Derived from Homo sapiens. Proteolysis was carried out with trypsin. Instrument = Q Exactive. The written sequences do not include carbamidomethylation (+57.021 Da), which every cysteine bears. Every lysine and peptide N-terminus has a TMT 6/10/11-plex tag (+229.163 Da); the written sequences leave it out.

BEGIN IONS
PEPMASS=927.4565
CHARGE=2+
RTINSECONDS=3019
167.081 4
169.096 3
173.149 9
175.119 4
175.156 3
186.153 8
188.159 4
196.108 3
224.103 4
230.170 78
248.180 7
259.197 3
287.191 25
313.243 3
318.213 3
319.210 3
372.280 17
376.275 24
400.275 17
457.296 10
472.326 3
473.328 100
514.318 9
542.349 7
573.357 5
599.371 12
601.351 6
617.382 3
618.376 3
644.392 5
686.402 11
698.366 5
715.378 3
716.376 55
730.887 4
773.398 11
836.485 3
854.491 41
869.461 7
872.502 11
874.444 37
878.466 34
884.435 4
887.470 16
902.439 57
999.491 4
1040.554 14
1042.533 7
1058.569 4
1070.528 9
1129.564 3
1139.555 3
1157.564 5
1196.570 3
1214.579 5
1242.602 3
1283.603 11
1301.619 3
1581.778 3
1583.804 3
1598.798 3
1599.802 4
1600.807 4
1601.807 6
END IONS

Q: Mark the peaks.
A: y1 at 376.275, y2 at 473.328, b1 at 287.191, b2 at 400.275, b3 at 457.296, b4 at 514.318, b5 at 601.351, b6 at 716.376, b7 at 773.398, b8 at 902.439, b9 at 999.491, b10 at 1070.528, b11 at 1157.564, b12 at 1214.579, y3-H3PO4 at 542.349, y4-H3PO4 at 599.371, y5-H3PO4 at 686.402, y7-H3PO4 at 854.491, y9-H3PO4 at 1040.554, b6-H2O at 698.366, b8-H2O at 884.435, b11-H2O at 1139.555, b12-H2O at 1196.570, b13-H3PO4 at 1283.603, a1 at 259.197, a2 at 372.280, a5 at 573.357, a8 at 874.444, a10 at 1042.533, a11 at 1129.564, parent-H3PO4++ at 878.466, internal-PA at 169.096, tag ion at 230.170

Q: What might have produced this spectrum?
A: GLGGSDGEPASGS[+79.9663]PK
Confidence in the match: very high, 99%

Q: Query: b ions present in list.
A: b1, b2, b3, b4, b5, b6, b7, b8, b9, b10, b11 and b12.

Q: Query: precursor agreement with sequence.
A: Calc. m/z 927.4560, error +0.6 ppm.

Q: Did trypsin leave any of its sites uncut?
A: Missed cleavages: none.